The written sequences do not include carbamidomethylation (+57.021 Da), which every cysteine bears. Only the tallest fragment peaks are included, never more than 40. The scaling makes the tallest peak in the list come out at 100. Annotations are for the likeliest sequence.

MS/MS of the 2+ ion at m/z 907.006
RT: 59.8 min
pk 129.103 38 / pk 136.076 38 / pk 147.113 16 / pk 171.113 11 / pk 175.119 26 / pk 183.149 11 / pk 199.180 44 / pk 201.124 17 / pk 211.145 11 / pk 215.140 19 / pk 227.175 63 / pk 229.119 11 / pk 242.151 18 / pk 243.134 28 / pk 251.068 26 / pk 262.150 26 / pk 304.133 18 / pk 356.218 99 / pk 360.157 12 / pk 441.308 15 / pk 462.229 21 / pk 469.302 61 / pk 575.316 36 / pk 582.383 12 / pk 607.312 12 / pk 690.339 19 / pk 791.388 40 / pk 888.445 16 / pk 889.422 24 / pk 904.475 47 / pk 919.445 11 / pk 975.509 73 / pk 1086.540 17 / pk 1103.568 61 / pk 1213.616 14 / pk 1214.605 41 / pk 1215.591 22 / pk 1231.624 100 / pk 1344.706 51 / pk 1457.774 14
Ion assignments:
ion	m/z
y(1) +R	175.12
y(2) +S	262.15
y(4) +AE	462.23
y(5) +I	575.32
y(6) +D	690.34
y(7) +T	791.39
y(8) +L	904.48
y(9) +A	975.51
y(10) +Q	1103.57
y(11) +Q	1231.62
y(12) +I	1344.71
b(2) +LL	227.18
b(3) +E	356.22
b(4) +L	469.30
b(5) +I	582.38
y(10)-NH3	1086.54
y(11)-H2O	1213.62
y(11)-NH3	1214.61
y(11)-H2O²⁺	607.31
a(2)	199.18
a(4)	441.31
internal-DI-CO	201.12
internal-LT	215.14
internal-DI	229.12
internal-IQ	242.15
internal-LE	243.13
Proposed peptide: LLELIQQALTDIAESR - 0.99
PTMs: none; Elemental formula: C79H137N21O27; Share of listed intensity explained: 78%; Precursor neutral mass: 1811.997 Da

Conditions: The analysed material came from Pocillopora acuta. The sample: material: whole larvae (pool of 10); time: planula larva. The peptides come from proteins digested with trypsin. Spectra were recorded on Q Exactive HF using HCD fragmentation.